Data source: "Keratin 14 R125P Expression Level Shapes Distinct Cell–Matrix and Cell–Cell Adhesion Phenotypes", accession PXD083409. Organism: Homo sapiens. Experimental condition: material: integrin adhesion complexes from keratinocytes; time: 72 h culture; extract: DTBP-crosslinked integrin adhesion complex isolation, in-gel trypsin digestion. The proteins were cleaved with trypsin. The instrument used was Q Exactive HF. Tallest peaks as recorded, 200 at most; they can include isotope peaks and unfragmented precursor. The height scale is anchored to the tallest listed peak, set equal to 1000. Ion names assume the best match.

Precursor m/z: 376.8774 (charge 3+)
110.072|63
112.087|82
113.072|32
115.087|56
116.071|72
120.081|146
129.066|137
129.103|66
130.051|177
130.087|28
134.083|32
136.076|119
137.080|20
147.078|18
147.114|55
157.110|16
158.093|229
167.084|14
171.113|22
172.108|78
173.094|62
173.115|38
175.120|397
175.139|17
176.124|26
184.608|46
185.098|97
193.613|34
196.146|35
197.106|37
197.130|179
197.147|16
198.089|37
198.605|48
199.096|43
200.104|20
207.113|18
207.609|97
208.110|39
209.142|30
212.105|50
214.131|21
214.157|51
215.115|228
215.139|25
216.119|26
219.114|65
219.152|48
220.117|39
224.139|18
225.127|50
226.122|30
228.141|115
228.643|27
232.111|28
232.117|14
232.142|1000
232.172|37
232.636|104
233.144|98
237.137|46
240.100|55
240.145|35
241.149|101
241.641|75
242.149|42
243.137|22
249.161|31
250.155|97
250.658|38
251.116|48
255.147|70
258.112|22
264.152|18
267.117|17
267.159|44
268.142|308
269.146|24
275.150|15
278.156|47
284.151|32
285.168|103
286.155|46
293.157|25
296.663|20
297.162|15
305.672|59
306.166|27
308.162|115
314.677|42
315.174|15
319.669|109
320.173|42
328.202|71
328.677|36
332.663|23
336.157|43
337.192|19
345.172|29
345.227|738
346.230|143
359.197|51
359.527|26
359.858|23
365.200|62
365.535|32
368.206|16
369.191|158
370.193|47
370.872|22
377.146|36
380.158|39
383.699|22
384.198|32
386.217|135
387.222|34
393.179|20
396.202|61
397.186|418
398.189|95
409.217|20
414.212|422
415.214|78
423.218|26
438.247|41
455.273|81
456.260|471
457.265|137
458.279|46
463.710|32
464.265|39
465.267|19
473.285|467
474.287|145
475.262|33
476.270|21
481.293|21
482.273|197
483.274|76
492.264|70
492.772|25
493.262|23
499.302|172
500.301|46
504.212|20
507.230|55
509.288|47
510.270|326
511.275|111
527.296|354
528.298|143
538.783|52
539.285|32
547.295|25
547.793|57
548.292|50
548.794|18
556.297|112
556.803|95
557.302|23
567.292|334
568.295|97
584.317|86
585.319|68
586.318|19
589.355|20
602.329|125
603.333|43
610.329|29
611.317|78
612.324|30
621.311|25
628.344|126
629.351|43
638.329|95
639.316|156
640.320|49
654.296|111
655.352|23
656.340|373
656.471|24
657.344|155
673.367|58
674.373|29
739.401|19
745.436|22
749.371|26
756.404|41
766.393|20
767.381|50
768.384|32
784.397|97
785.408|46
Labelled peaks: 175.120 is y1, 232.142 is y2, 345.227 is y3, 173.115 is y3(2+), 473.285 is y4, 602.329 is y5, 285.168 is b2, 414.212 is b3, 207.609 is b3(2+), 527.296 is b4, 264.152 is b4(2+), 656.340 is b5, 328.677 is b5(2+), 784.397 is b6, 157.110 is y1-H2O, 158.093 is y1-NH3, 214.131 is y2-H2O, 215.115 is y2-NH3, 328.202 is y3-NH3, 455.273 is y4-H2O, 456.260 is y4-NH3, 584.317 is y5-H2O, 293.157 is y5-NH3(2+), 267.159 is b2-H2O, 268.142 is b2-NH3, 134.083 is b2-H2O(2+), 396.202 is b3-H2O, 397.186 is b3-NH3, 198.605 is b3-H2O(2+), 199.096 is b3-NH3(2+), 509.288 is b4-H2O, 510.270 is b4-NH3, 255.147 is b4-H2O(2+), 638.329 is b5-H2O, 639.316 is b5-NH3, 319.669 is b5-H2O(2+), 766.393 is b6-H2O, 383.699 is b6-H2O(2+), 386.217 is a3, 499.302 is a4, 628.344 is a5, 756.404 is a6, 370.872 is p-H2O(3+), 171.113 is LG internal, 215.139 is EL-CO internal, 225.127 is EL-H2O internal, 243.137 is EL internal, 286.155 is RE internal, 112.087 is immonium R-NH3, 176.124 is y1 isotope, 208.110 is b3(2+) isotope, 216.119 is y2-NH3 isotope, 233.144 is y2 isotope, 269.146 is b2-NH3 isotope, 320.173 is b5-H2O(2+) isotope, 346.230 is y3 isotope, 387.222 is a3 isotope, 398.189 is b3-NH3 isotope, 415.214 is b3 isotope, 457.265 is y4-NH3 isotope, 474.287 is y4 isotope, 500.301 is a4 isotope, 511.275 is b4-NH3 isotope, 528.298 is b4 isotope, 585.319 is y5-H2O isotope, 586.318 is y5-H2O 2nd isotope, 603.333 is y5 isotope, 629.351 is a5 isotope, 640.320 is b5-NH3 isotope, 657.344 is b5 isotope, 785.408 is b6 isotope
Candidate: QRELEQLGR, almost certain
Chemical formula: C46H81N17O16
Monoisotopic mass: 1127.6047 Da
Error: +5.0 ppm
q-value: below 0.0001
From protein: Plectin (PLEC, Q15149)
Protein positions: 1336-1344
Organism: Homo sapiens
Observed mass: 1127.610 Da